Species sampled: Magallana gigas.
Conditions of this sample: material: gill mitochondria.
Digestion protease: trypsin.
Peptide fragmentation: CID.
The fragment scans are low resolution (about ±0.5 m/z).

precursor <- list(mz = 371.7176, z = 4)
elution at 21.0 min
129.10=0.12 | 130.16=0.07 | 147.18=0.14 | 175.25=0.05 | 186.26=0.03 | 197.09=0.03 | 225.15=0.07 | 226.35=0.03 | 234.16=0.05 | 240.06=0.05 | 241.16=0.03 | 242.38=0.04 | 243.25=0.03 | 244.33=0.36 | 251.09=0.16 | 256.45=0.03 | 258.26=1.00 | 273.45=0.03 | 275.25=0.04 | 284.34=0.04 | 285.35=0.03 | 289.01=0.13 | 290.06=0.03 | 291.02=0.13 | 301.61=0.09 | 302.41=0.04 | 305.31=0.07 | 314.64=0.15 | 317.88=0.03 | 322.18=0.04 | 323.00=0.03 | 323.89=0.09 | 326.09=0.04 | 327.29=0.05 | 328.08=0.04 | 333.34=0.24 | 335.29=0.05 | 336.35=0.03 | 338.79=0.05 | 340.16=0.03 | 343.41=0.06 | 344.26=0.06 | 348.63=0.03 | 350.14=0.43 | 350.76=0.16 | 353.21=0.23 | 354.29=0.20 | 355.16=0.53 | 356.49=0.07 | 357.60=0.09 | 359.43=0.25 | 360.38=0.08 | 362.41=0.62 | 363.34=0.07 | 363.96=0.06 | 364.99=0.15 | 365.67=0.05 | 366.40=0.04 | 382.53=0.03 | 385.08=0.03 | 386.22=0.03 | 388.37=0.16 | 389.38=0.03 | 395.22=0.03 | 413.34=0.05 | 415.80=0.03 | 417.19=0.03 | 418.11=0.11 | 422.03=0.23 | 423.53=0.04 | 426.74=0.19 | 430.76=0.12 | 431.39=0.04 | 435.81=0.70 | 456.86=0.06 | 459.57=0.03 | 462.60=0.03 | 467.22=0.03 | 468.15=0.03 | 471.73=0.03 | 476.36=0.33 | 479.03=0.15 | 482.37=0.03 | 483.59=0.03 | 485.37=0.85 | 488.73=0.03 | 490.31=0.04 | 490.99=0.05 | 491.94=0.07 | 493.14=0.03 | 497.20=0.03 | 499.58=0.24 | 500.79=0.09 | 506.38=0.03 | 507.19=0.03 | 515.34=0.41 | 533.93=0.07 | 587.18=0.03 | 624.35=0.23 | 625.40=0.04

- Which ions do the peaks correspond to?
  y1 at 147.18, y3 at 305.31, y5 at 515.34, b2 at 258.26, b8 2+ at 435.81, y1-H2O at 129.10, b9-H2O 2+ at 476.36, b4 or b9 2+ at 485.37

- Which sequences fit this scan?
  EKNIKGEAVPITGK
Chance of being right: 98%

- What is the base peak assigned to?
  m/z 258.26 is b2: the first 2 residues (EK), charge 1+.

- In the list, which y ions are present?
  y1, y3 and y5.

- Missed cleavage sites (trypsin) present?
  2; cleavage was missed after K2 and K5.

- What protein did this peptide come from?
  UspA domain-containing protein (A0A8W8LQ90), residues 83 to 96.